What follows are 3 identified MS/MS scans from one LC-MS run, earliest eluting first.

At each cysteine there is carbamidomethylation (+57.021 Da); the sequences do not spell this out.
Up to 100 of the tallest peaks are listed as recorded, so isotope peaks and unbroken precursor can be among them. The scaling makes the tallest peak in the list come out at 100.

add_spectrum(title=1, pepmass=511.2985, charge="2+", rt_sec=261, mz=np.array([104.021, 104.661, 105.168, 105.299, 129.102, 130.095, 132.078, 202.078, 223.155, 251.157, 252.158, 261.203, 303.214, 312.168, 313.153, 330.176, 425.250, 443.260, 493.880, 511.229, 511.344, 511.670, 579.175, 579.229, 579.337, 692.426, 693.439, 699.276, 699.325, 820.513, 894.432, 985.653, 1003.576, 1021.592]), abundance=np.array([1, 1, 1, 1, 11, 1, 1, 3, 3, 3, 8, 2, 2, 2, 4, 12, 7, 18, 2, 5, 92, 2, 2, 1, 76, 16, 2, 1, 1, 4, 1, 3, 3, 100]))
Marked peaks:
579.337,y5+
692.426,y6+
820.513,y7+
330.176,b3+
443.260,b4+
312.168,b3-H2O+
313.153,b3-NH3+
425.250,b4-H2O+
1021.592,prec+
Peptide call: SNKIPVHAR, 0.90

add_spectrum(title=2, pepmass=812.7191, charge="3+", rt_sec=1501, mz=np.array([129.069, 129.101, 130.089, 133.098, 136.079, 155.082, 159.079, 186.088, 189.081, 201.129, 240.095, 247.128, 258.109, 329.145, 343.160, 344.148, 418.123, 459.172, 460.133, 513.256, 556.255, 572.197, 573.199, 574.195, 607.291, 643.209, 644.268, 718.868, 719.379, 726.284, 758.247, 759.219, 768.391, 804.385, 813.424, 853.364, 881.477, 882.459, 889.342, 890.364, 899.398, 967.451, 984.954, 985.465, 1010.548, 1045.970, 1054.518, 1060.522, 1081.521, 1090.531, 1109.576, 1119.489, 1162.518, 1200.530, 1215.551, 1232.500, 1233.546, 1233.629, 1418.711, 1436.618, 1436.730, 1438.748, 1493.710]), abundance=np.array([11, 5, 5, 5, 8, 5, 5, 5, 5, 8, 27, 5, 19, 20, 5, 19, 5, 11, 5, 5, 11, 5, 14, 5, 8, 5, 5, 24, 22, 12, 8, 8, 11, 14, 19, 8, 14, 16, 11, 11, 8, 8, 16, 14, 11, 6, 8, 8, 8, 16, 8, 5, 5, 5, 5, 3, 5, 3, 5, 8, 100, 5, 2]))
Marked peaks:
881.477,y8+
1109.576,y10+
1436.730,y13+
718.868,y13++
882.459,y16++
1054.518,y19++
258.109,b2+
329.145,b3+
129.101,y1-H2O+
130.089,y1-NH3+
1418.711,y13-H2O+
1081.521,y20-NH3++
240.095,b2-H2O+
186.088,internal AN
344.148,internal DDL
459.172,internal DDDL
460.133,internal NDDD
136.079,imm. Y
Peptide call: [+42.0106]-SQANDDDLVPETVEGYTVGEKK, 0.90

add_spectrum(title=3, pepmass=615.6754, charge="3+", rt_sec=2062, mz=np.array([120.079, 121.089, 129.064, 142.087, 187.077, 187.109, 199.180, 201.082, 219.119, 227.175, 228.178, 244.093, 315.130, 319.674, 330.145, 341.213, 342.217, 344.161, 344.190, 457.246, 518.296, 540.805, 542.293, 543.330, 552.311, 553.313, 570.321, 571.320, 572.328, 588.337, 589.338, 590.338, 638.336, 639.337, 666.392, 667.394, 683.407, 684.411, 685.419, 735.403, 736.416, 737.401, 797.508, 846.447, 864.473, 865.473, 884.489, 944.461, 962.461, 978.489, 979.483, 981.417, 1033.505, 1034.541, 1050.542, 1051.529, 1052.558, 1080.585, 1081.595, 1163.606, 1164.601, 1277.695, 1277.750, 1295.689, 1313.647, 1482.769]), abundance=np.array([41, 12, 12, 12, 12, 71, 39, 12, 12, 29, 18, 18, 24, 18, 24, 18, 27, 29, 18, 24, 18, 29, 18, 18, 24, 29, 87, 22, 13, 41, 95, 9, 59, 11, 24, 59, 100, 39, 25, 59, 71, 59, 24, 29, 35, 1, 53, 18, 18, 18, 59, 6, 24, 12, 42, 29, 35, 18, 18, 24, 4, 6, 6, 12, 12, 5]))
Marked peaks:
588.337,y5+
735.403,y6+
978.489,y8+
227.175,b2+
570.321,b5+
683.407,b6+
552.311,b5-H2O+
199.180,a2+
315.130,internal ADQ
120.079,imm. F
571.320,b5+ 13C
572.328,b5+ 13C2
684.411,b6+ 13C
685.419,b6+ 13C2
Peptide call: LINTQLIADQFAEQLK, 0.90

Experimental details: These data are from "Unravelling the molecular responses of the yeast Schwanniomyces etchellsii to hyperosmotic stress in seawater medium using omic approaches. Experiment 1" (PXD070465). The sample: organism: Schwanniomyces etchellsii; strain: CECT 11406; material: yeast cells. Protease used: trypsin. Run on TripleTOF 6600+.